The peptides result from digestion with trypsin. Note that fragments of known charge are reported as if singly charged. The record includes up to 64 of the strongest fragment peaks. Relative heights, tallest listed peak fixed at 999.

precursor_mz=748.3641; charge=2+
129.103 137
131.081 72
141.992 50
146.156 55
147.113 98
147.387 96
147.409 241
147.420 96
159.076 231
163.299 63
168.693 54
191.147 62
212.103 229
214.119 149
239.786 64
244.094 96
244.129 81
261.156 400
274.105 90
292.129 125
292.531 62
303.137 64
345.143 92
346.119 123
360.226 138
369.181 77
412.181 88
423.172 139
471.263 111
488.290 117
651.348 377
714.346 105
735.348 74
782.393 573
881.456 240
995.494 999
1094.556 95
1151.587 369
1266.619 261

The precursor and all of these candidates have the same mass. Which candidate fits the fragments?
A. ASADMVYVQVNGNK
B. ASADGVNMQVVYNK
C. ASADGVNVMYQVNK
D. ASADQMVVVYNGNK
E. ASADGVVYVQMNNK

(C)
Tally of matched b and y ions: 6 for A, 9 for B, 14 for C, 6 for D and 8 for E.

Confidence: confident, 99%
Annotation:
ion	m/z
y1+	147.113
y2+	261.156
y3+	360.226
y4+	488.290
y5+	651.348
y6+	782.393
y7+	881.456
y8+	995.494
y9+	1094.556
y10+	1151.587
y11+	1266.619
b2+	159.076
b4+	345.143
b8+	714.346
y1-H2O+	129.103
y2-NH3+	244.129
y4-NH3+	471.263
b3-H2O+	212.103
a2+	131.081
int VN	214.119
int ADG	244.094
int SAD	274.105
int YQ	292.129
int MYQ	423.172